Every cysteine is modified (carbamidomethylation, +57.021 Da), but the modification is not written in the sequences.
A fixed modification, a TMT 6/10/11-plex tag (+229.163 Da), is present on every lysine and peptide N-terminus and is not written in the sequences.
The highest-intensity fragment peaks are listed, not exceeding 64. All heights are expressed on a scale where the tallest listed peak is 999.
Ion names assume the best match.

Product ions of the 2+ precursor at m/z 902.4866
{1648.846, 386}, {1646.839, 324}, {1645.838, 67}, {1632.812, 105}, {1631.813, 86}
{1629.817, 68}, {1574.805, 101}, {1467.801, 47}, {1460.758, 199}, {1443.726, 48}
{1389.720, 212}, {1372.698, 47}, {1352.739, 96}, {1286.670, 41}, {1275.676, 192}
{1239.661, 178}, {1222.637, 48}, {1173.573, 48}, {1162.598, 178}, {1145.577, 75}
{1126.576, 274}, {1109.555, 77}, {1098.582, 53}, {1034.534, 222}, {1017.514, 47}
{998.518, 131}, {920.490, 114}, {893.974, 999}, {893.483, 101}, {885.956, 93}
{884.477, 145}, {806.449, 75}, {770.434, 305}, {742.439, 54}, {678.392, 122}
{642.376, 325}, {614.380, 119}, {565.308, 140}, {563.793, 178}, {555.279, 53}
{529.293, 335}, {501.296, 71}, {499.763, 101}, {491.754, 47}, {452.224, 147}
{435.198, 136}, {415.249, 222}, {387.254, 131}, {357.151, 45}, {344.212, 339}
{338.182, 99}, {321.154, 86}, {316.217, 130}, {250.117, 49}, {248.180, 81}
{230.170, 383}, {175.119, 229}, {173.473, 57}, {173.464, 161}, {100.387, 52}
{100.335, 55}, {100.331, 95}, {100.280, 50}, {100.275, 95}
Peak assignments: y1+ +R (175.119), y2+ +Y (338.182), y3+ +N (452.224), y4+ +I (565.308), y5+ +I (678.392), y6+ +Q (806.449), y7+ +N (920.490), y8+ +N (1034.534), y9+ +Q (1162.598), y10+ +L (1275.676), y11+ +N (1389.720), y12+ +A (1460.758), b1+ +N (344.212), b2+ +A (415.249), b3+ +N (529.293), b4+ +L (642.376), b5+ +Q (770.434), b6+ +N (884.477), b7+ +N (998.518), b8+ +Q (1126.576), b9+ +I (1239.661), b10+ +I (1352.739), y2-NH3+ (321.154), y3-NH3+ (435.198), y8-NH3+ (1017.514), y9-NH3+ (1145.577), y11-NH3+ (1372.698), y12-NH3+ (1443.726), b8-NH3+ (1109.555), b9-NH3+ (1222.637), a1+ (316.217), a2+ (387.254), a3+ (501.296), a4+ (614.380), a5+ (742.439), a8+ (1098.582), precursor-H2O++ (893.483), precursor-NH3++ (893.974), int QNN (357.151), tag ion (230.170)
Top candidate: NANLQNNQIINYR 99%
Modifications: only the fixed ones
Formula: C74[13C]4H127N24[15N]O24
Error: -0.2 ppm
Matched intensity: 74%
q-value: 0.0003
Protein: Clathrin heavy chain (CTHT_0072960, G0SHQ1)
Residues: 150-162
Observed mass: 1802.959 Da

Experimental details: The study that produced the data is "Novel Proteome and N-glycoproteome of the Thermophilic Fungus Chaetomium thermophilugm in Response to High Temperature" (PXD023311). Sample origin: Thermochaetoides thermophila. Recorded for this sample: strain: CGMCC 3.17990; material: mycelium; medium: CCM medium; time: 3 days growth; temperature: 30, 50 and 55 °C mixed in one TMT set; fraction: 18. The protease used was trypsin. Instrument: Q Exactive Plus (fragmentation by HCD).